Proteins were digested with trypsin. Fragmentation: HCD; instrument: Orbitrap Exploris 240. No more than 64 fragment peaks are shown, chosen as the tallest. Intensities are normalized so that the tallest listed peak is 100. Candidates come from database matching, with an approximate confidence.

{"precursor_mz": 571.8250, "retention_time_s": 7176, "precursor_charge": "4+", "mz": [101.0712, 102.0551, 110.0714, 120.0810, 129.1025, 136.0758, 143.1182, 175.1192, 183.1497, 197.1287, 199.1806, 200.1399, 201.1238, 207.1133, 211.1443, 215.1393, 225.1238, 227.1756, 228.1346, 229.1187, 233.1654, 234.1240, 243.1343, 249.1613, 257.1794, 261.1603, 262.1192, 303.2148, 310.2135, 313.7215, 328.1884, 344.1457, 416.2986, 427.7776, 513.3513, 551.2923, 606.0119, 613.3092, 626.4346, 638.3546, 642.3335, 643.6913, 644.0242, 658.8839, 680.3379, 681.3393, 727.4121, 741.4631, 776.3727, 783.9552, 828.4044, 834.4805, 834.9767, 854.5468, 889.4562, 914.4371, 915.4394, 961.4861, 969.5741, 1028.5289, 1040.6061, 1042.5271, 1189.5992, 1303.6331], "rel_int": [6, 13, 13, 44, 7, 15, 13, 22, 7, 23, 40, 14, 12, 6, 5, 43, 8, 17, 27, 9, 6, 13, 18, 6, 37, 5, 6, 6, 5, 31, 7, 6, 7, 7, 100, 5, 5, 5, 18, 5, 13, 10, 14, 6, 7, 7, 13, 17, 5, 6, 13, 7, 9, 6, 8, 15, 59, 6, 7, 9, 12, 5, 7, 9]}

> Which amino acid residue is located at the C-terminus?
Arginine, i.e. R.

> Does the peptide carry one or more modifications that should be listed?
None to report.

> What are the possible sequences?
ELINFTLHYIADLDIPIKR
Certainty: 0.99

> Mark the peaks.
y1	175.1192
y2	303.2148
y3	416.2986
y4	513.3513
y4²⁺	257.1794
y5	626.4346
y5²⁺	313.7215
y6	741.4631
y7	854.5468
y7²⁺	427.7776
y8	969.5741
y9	1040.6061
y11²⁺	658.8839
y12²⁺	727.4121
y13²⁺	783.9552
y14²⁺	834.4805
y16³⁺	643.6913
b2	243.1343
y3-NH3²⁺	200.1399
b2-H2O	225.1238
a1	102.0551
a2	215.1393
int. IP-CO	183.1497
int. LI-CO	199.1806
int. DL-CO	201.1238
int. IP	211.1443
int. LI	227.1756
int. IN	228.1346
int. DL	229.1187
int. NF-CO	234.1240
int. NF	262.1192
int. DLD	344.1457
immonium H	110.0714
immonium F	120.0810
immonium Y	136.0758
y16³⁺ M+1	644.0242
y14²⁺ M+1	834.9767

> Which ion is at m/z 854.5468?
That's y7 at m/z 854.5468, in other words the last 7 residues (LDIPIKR), charge 1+.

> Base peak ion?
The peak at m/z 513.3513 is the ion y4, which here means the last 4 residues (PIKR), charge 1+.

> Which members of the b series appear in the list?
b2.